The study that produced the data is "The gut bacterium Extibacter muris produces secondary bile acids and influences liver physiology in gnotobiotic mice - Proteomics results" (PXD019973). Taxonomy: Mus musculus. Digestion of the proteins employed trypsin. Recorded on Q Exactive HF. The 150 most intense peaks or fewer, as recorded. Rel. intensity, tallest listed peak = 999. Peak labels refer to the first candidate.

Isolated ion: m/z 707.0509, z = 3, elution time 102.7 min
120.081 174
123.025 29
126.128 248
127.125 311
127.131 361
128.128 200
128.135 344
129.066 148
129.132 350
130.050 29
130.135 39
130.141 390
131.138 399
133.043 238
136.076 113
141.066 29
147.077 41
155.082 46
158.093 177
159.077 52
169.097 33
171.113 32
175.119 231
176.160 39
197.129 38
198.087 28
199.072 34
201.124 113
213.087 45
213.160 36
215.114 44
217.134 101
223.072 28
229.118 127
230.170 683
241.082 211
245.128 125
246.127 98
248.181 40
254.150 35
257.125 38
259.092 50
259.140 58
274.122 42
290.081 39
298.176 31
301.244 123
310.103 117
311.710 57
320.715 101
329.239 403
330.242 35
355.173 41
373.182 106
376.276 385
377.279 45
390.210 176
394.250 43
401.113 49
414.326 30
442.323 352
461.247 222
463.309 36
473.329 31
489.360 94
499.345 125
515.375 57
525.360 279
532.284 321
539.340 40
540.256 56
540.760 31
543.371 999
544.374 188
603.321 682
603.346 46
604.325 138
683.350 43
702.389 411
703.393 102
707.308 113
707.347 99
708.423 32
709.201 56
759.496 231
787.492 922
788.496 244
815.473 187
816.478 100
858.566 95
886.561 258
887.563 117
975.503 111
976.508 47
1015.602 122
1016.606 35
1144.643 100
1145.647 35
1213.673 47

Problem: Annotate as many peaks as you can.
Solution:
y1+ +R	175.119
y4+ +GGT	390.210
y5+ +A	461.247
y6+ +A	532.284
y7+ +A	603.321
y8+ +V	702.389
y9+ +L	815.473
y10+ +C[+57.0215]	975.503
b1+ +[+229.1629]-V	329.239
b2+ +L	442.323
b3+ +T	543.371
b5+ +PF	787.492
b6+ +V	886.561
b7+ +E	1015.602
b8+ +E	1144.643
y1-NH3+	158.093
y2-NH3+	259.140
y4-NH3+	373.182
b3-H2O+	525.360
a1+	301.244
a2+	414.326
a3+	515.375
a5+	759.496
a6+	858.566
AG internal	129.066
GT-H2O internal	141.066
GT internal	159.077
VA internal	171.113
VE-CO internal	201.124
LV internal	213.160
PF-CO internal	217.134
VE internal	229.118
EE-H2O internal	241.082
PF internal	245.128
C[+57.0215]L-CO internal	246.127
AAGG internal	257.125
EE internal	259.092
C[+57.0215]L internal	274.122
EC[+57.0215] internal	290.081
imm. F	120.081
imm. C(cam)	133.043
tag ion	230.170
tag reporter	126.128
tag reporter	127.125
tag reporter	127.131
tag reporter	128.128
tag reporter	128.135
tag reporter	129.132
tag reporter	130.135
tag reporter	130.141
tag reporter	131.138
b1+ isotope	330.242
b3+ isotope	544.374
y7+ isotope	604.325
y8+ isotope	703.393
b5+ isotope	788.496
y9+ isotope	816.478
b6+ isotope	887.563
y10+ isotope	976.508
b7+ isotope	1016.606
b8+ isotope	1145.647

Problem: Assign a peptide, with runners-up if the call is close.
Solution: [+229.1629]-VLTPFVEEC[+57.0215]LVAAAGGTR
Est. probability: 99%